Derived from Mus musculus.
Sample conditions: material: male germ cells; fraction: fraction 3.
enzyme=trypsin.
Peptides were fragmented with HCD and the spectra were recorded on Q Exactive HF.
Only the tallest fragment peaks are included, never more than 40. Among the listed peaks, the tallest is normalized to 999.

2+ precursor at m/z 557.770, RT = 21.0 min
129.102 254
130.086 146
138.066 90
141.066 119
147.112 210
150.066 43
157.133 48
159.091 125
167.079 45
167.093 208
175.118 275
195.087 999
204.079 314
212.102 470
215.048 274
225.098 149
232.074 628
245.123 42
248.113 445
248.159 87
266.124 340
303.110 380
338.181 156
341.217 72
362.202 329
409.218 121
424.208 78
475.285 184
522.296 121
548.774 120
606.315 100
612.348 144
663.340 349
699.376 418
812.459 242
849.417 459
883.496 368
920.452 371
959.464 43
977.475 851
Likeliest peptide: HGAWGSSAVSR
How sure: near certain, 99%
Chemical formula: C47H71N17O15; Monoisotopic mass: 1113.5316 Da; Backbone bonds with an ion: 6 of 10; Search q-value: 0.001; Source protein: Lipopolysaccharide-responsive and beige-like anchor protein (Lrba, Q9ESE1); Order taken from the database: S6-S10
Annotation: 175.118 y1; 606.315 y6; 663.340 y7; 849.417 y8; 920.452 y9; 977.475 y10; 195.087 b2; 266.124 b3; 245.123 y2-17; 959.464 y10-18; 248.113 b3-18; 167.093 a2; 159.091 immonium W